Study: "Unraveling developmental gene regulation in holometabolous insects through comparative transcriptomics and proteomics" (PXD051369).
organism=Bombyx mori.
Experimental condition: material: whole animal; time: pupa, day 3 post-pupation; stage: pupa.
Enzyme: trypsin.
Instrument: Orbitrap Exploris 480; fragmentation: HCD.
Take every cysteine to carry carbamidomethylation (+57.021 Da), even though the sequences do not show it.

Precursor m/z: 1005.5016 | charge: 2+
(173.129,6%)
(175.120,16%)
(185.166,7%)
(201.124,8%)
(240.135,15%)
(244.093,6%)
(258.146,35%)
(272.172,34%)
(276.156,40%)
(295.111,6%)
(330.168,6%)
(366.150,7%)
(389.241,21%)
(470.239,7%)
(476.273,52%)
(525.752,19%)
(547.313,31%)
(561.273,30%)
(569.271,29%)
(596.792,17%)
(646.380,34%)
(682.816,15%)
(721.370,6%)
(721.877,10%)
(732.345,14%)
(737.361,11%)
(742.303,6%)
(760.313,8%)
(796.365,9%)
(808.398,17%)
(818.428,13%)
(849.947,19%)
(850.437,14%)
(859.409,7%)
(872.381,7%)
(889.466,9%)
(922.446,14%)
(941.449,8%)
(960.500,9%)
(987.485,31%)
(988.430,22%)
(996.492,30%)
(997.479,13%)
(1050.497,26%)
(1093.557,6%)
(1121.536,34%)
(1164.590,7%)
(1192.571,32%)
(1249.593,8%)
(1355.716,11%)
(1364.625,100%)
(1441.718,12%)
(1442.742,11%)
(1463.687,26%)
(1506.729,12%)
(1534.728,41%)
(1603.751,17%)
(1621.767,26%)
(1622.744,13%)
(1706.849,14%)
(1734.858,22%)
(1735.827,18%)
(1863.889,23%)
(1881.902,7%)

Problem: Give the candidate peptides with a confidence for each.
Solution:
  [Gln->pyro-Glu]-QAETRPAANQAAGDVASLEK, probability 99%

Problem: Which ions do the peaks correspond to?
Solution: 173.129 SL-CO internal, 201.124 SL internal, 240.135 PAA internal, 244.093 AGD internal, 258.146 y2-H2O, 276.156 y2, 330.168 SLE internal, 389.241 y3, 476.273 y4, 525.752 b10++, 547.313 y5, 561.273 b11++, 569.271 b5, 596.792 b12++, 646.380 y6, 682.816 b14++, 721.370 y15++, 721.877 y15++ isotope, 732.345 b15++, 737.361 b7, 808.398 b8, 818.428 y8, 849.947 y17++, 859.409 b18-NH3++, 889.466 y9, 922.446 b9, 960.500 y10, 996.492 prec-H2O++, 1050.497 b10, 1121.536 b11, 1192.571 b12, 1249.593 b13, 1364.625 b14, 1441.718 y15, 1463.687 b15, 1506.729 a16, 1534.728 b16, 1603.751 b17-H2O, 1621.767 b17, 1706.849 a18, 1734.858 b18, 1863.889 b19

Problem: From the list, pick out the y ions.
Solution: y2, y3, y4, y5, y6, y8, y9, y10, y15 and y17.

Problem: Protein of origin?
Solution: Methionine--tRNA ligase, cytoplasmic (BmMRS, A0A0D6A6H2), residues 878 to 897 (other genes whose proteins hold it: 1).

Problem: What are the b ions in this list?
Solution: b5, b7, b8, b9, b10, b11, b12, b13, b14, b15, b16, b17, b18 and b19.